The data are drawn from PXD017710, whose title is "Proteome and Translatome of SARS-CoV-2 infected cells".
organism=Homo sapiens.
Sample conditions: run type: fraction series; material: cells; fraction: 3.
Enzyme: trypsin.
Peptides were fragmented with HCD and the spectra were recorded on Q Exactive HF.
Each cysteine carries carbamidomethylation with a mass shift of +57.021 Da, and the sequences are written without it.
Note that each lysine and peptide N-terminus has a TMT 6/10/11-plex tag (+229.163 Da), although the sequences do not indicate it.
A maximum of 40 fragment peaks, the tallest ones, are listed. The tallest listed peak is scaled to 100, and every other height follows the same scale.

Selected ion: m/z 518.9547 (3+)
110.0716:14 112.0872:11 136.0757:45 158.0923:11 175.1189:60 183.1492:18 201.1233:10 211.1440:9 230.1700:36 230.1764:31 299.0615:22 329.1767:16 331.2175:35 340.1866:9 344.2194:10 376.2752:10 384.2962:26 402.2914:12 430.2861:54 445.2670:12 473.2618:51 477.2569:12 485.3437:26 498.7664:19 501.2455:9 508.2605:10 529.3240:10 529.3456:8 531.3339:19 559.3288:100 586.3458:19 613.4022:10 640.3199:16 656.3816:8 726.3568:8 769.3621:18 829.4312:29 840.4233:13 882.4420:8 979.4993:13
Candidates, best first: {"TVEPLEYYRR": 0.99}
PTMs: only the fixed ones
Molecular formula: C68[13C]4H112N17[15N]O20
Bond coverage: 6 of 9
Source protein: Exosome complex component RRP43 (EXOSC8, Q96B26)
Species: Homo sapiens
Observed mass: 1553.842 Da
Order taken from the database: L5-E6, Y7-R9
Labelled peaks: 175.12 [y1] | 329.18 [y4++] | 498.77 [y7++] | 331.22 [b1] | 430.29 [b2] | 559.33 [b3] | 656.38 [b4] | 158.09 [y1-NH3] | 477.26 [y3-NH3] | 640.32 [y4-NH3] | 769.36 [y5-NH3] | 882.44 [y6-NH3] | 979.50 [y7-NH3] | 402.29 [a2] | 531.33 [a3] | 183.15 [int PL-CO] | 211.14 [int PL] | 340.19 [int EPL] | 112.09 [imm. R-NH3] | 136.08 [imm. Y] | 230.17 [whole tag]